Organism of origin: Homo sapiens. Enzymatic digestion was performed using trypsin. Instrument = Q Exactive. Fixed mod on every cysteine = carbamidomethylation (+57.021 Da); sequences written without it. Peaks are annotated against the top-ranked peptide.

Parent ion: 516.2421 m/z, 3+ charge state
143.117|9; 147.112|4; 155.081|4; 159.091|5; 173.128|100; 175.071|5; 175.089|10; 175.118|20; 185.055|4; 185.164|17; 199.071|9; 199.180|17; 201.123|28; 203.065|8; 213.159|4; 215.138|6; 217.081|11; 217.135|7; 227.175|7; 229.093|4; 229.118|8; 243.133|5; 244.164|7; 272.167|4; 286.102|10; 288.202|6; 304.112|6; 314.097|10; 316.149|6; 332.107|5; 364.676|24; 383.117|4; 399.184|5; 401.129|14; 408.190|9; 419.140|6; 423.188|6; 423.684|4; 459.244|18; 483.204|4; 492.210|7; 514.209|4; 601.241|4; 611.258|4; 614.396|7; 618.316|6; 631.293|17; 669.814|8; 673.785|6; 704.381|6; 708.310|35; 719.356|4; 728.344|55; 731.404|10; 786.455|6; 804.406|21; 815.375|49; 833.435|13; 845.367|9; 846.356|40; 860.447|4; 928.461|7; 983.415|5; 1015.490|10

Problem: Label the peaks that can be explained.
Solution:
* 175.12 = y1 +R
* 459.24 = y3 +FH
* 631.29 = y5 +GD
* 728.34 = y6 +P
* 364.68 = y6++
* 815.38 = y7 +S
* 408.19 = y7++
* 928.46 = y8 +I
* 1015.49 = y9 +S
* 201.12 = b2 +SL
* 316.15 = b3 +D
* 399.18 = y7-H2O++
* 514.21 = b5-H2O
* 601.24 = b6-H2O
* 173.13 = a2
* 155.08 = int(PG)
* 175.07 = int(DS-CO)
* 185.06 = int(DS-H2O)
* 199.07 = int(SE-H2O)
* 203.07 = int(DS)
* 217.08 = int(SE)
* 229.12 = int(LD)
* 286.10 = int(SES-H2O)
* 304.11 = int(SES)
* 314.10 = int(DSE-H2O)
* 332.11 = int(DSE)
* 419.14 = int(DSES)

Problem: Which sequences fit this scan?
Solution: SLDSESISPGDFHR (prob. 99%)

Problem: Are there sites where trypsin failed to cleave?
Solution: Missed cleavages: none.

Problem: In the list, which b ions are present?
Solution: b2 and b3.